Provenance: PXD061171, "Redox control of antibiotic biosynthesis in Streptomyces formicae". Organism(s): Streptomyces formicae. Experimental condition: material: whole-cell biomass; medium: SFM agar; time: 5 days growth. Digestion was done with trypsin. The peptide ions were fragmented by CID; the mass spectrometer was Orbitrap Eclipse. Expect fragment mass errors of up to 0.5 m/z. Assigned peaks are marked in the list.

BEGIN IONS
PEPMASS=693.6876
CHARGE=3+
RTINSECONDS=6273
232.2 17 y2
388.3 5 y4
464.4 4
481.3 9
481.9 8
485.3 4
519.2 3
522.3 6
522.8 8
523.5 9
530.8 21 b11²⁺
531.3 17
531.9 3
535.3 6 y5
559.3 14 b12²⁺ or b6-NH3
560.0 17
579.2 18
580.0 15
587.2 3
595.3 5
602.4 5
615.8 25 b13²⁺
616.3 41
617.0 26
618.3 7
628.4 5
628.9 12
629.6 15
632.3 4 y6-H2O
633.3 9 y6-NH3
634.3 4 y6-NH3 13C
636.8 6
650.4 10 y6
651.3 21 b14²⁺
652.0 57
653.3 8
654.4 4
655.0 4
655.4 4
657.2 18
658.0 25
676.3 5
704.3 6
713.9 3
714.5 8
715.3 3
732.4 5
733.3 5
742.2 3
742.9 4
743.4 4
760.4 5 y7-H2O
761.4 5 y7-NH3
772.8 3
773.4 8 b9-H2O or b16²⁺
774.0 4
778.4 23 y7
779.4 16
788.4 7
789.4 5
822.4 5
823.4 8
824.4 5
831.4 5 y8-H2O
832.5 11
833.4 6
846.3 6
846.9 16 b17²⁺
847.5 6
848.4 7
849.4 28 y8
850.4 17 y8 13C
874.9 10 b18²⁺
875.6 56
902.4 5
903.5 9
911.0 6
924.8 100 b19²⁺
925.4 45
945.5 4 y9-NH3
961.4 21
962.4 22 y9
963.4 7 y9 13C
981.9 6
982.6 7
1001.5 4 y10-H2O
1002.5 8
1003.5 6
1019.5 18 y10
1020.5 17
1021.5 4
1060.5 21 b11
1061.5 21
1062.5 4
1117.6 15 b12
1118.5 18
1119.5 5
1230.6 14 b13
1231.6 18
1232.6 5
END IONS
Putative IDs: {"AVGQGYASGLRGIAQDFGVNV": 0.90}
PTMs: none
Molecular formula: C91H143N27O29
Calculated mass: 2078.0545 Da
Share of listed intensity explained: 38%
Bonds covered: 9 of 20
Protein's organism: Streptomyces formicae
Neutral mass: 2078.041 Da